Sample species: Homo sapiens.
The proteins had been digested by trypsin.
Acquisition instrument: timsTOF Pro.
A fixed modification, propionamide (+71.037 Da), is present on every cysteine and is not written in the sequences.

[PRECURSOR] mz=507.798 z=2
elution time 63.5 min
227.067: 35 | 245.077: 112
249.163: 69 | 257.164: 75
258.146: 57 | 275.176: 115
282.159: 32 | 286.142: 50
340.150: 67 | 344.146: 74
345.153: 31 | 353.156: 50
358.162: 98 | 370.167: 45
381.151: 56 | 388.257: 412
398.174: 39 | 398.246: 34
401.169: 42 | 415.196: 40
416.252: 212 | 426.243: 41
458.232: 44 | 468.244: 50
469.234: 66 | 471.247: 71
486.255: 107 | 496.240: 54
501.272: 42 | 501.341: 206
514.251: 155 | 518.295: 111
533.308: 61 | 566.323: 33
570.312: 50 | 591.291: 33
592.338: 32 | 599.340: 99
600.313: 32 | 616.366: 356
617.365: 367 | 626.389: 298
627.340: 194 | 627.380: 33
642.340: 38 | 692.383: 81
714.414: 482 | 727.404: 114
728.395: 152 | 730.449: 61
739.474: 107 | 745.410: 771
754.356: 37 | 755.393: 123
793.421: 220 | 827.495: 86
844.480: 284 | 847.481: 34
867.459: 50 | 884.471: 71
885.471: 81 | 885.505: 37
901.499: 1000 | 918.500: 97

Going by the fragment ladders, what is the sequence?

A neutral mass of 1013.581 Da follows from the precursor at m/z 507.798 with charge 2+.

The y ions, taken from the C-terminus, build up from water plus a proton (19.018):
y2 275.176: +256.158 = tentatively K + Q, order unknown
y3 388.257: +113.081 = L/I
y4 501.341: +113.084 = L/I
y5 616.366: +115.025 = D
y6 745.410: +129.044 = E
y7 844.480: +99.070 = V
y8 901.499: +57.019 = G
Remaining mass between the last y ion and MH+: 113.09 = L/I

b ladder as read from the N-terminus, with a proton (1.007) as the base:
b(n) 514.251: +513.244 = residues left unassigned
b(n) 627.340: +113.089 = L/I
From the last b ion to the whole peptide (MH+ - H2O): 369.24 = residues left unassigned

From these steps alone: LGVEDLL[gap 256.158]. L stands for leucine or isoleucine, which have the same mass.

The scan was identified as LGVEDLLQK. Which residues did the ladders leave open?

QK weighs 256.154, for the gap of 256.158.
Whole peptide: calculated 1013.576 Da, measured 1013.581.

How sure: 99%
Explained peaks: 901.499 y8 | 745.410 y6 | 388.257 y3 | 616.366 y5 | 844.480 y7 | 501.341 y4 | 627.340 b6 | 514.251 b5 | 275.176 y2 | 727.404 y6-H2O | 245.077 internal-ED | 486.255 a5 | 599.340 y5-NH3 | 358.162 internal-EDL | 344.146 internal-VED | 471.247 internal-EDLL | 884.471 y8-NH3 | 340.150 internal-EDL-H2O | 258.146 y2-NH3 | 496.240 b5-H2O | 286.142 internal-GVE | 401.169 internal-GVED | 227.067 internal-ED-H2O